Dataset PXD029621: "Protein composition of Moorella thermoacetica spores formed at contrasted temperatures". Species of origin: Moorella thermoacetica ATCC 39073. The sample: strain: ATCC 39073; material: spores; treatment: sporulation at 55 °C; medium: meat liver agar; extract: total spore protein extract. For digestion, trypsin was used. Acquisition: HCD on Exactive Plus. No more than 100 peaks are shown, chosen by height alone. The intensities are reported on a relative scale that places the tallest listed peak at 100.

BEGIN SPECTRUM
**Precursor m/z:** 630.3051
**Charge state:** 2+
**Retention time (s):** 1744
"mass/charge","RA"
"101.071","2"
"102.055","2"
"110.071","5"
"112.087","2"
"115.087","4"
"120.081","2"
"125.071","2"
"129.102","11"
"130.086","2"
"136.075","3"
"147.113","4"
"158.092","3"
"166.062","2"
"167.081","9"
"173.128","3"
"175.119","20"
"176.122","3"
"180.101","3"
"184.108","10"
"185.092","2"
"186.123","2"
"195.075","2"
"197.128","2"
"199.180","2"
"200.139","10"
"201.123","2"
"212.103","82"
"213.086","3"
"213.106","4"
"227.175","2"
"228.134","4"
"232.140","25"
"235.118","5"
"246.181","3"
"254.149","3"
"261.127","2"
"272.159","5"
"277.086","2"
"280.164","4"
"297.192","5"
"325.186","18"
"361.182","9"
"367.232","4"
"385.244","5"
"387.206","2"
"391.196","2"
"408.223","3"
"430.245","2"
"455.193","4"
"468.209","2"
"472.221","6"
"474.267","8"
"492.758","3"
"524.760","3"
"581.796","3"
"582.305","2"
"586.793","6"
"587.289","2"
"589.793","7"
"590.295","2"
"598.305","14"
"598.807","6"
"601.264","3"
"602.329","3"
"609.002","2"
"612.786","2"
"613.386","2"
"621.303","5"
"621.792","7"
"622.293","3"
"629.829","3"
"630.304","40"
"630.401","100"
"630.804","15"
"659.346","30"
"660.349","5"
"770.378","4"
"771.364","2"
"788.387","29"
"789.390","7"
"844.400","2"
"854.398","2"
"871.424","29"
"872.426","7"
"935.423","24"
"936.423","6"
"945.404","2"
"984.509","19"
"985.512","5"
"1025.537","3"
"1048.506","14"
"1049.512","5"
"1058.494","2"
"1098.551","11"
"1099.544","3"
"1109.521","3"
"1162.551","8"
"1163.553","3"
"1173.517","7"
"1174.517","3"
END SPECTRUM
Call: PNIM(ox)EGQLEGR [very strong]
Modified residues: oxidation on M4; Monoisotopic mass: 1258.5976 Da; Cleavages seen: 10 of 10
Assigned peaks:
imm Q 101.071
imm E 102.055
imm R-17 112.087
y(1)-17 158.092
y(1) 175.119
y(1) 13C 176.122
a(2) 184.108
b(2)-17 195.075
internal NI-28 200.139
b(2) 212.103
b(2) 13C 213.106
internal NI 228.134
y(2) 232.140
internal IM(ox) 261.127
internal M(ox)E 277.086
a(3) 297.192
b(3) 325.186
y(3) 361.182
b(4)-64 408.223
b(4)-17 455.193
b(4) 472.221
y(4) 474.267
y(9)-64^2+ 492.758
y(9)^2+ 524.760
parent-64^2+ 598.305
parent-64^2+ 13C 598.807
b(5) 601.264
y(5) 602.329
parent-18^2+ 621.303
parent-17^2+ 621.792
parent-17^2+ 13C 622.293
parent^2+ 630.304
parent^2+ 13C 630.804
y(6) 659.346
y(6) 13C 660.349
y(7)-18 770.378
y(7)-17 771.364
y(7) 788.387
y(7) 13C 789.390
y(8)-64 871.424
y(8)-64 13C 872.426
y(8) 935.423
y(8) 13C 936.423
y(9)-64 984.509
y(9)-64 13C 985.512
y(9) 1048.506
y(9) 13C 1049.512
y(10)-64 1098.551
y(10)-64 13C 1099.544
y(10) 1162.551
y(10) 13C 1163.553